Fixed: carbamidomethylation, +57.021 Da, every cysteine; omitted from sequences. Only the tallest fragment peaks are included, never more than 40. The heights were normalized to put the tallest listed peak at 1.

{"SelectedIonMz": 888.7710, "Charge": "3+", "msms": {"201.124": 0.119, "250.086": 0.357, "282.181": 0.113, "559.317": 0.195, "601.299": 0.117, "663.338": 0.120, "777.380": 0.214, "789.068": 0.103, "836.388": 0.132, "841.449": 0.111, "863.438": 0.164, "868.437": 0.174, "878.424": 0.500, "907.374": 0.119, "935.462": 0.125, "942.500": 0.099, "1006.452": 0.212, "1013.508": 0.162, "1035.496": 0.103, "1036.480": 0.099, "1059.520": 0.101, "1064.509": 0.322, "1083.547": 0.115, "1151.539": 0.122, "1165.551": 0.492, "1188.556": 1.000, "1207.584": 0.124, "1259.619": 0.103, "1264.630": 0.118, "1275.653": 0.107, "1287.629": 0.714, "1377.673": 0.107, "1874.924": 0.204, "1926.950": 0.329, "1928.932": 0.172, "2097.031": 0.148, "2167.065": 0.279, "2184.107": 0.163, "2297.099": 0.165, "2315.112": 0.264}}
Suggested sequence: APIPEEHVDAEVLVTWTNSSDNLK (90%)
Error: -6.3 ppm | Matched intensity: 46% | Bond coverage: 11 of 23 | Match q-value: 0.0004 | Protein: D-isomer specific 2-hydroxyacid dehydrogenase NAD-binding domain-containing protein (SMACR_09303, A0A8S8ZUD4) | Residues: 58-81 | Order taken from the database: A1-I3, P4-A10, S19-L23
Matched peaks:
663.34,y_6
777.38,y_7
878.42,y_8
1064.51,y_9
1165.55,y_10
1264.63,y_11
282.18,b_3
1059.52,b_10
1188.56,b_11
1287.63,b_12
1259.62,b_23 2+
201.12,internal VT

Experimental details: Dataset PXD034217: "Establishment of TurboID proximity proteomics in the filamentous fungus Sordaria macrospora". Sample source (organism): Sordaria macrospora. Recorded for this sample: material: mycelium; medium: Sordaria Westergaard's medium with 50 nM biotin and 40 mg/L arginine; time: 4 days growth; treatment: biotin boost 10 µM, 30 min; extract: biotin affinity purification (Strep-Tactin). The proteins underwent trypsin digestion. Run on Q Exactive HF. Fragment m/z values are singly charged equivalents where a charge could be assigned, and as recorded otherwise.